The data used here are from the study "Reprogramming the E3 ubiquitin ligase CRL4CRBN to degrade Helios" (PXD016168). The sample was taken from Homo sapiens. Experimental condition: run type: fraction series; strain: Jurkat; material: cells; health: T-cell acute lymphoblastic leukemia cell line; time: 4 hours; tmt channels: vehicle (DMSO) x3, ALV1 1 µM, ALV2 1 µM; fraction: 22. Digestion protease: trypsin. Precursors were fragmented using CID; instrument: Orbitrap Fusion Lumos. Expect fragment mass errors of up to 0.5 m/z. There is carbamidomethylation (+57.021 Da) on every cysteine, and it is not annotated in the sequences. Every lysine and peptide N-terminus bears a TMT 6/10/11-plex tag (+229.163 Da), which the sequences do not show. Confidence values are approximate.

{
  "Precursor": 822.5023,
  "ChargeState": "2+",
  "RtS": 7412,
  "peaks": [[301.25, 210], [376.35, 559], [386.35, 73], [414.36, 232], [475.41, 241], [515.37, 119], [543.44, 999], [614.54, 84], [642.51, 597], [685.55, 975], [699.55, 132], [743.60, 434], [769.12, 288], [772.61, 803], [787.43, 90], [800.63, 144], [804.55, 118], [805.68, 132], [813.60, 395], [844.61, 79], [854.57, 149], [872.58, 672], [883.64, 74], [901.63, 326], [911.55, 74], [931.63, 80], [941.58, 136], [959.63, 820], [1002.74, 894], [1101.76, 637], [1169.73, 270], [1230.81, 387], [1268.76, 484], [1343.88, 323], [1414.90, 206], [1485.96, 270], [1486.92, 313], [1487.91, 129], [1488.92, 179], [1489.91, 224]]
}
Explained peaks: 301.25 = b1, 376.35 = y1, 386.35 = a2, 414.36 = b2, 475.41 = y2, 515.37 = a3, 543.44 = b3, 614.54 = a4, 642.51 = b4, 685.55 = y4, 743.60 = b5, 772.61 = y5, 813.60 = precursor-H2O++, 844.61 = a6, 854.57 = b6-H2O, 872.58 = b6, 883.64 = y6-H2O, 901.63 = y6, 931.63 = a7, 941.58 = b7-H2O, 959.63 = b7, 1002.74 = y7, 1101.76 = y8, 1169.73 = b9, 1230.81 = y9, 1268.76 = b10, 1343.88 = y10
What it could be:
1. ALEVTESPLVK (99%)
Mods: only the fixed ones
Elemental formula: C69[13C]8H132N14[15N]2O22
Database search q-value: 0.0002
Protein: Sterol regulatory element-binding protein 2 (SREBF2, Q12772)
Organism: Homo sapiens
Precursor neutral mass: 1642.990 Da
Order taken from the database: P8-L9